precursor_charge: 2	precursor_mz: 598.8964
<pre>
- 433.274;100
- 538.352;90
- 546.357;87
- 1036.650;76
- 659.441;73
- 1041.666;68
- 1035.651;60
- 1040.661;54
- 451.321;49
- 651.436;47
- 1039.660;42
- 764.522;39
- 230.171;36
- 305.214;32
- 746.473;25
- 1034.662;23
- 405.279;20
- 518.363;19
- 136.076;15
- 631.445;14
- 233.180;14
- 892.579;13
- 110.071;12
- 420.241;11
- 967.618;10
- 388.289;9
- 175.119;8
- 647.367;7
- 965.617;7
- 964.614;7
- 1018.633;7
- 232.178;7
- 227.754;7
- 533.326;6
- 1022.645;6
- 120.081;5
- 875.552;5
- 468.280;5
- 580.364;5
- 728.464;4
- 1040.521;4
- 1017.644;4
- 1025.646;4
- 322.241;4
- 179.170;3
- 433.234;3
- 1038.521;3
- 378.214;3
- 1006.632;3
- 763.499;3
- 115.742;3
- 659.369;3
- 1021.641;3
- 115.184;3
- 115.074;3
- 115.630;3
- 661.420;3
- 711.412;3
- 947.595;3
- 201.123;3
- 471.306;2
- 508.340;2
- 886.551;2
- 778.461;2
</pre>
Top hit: [TMTpro]-QLILLHR [leaning]
Peaks accounted for: [(110.071, "H immonium"), (175.119, "y1"), (305.214, "intact tag"), (405.279, "a1"), (433.274, "b1"), (518.363, "a2"), (538.352, "y4"), (546.357, "b2"), (631.445, "a3"), (651.436, "y5"), (659.441, "b3"), (764.522, "y6")]

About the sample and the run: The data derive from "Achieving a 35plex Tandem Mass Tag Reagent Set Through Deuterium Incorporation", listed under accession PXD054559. The sample comes from Homo sapiens. Enzyme: trypsin. Fragmentation mode: HCD.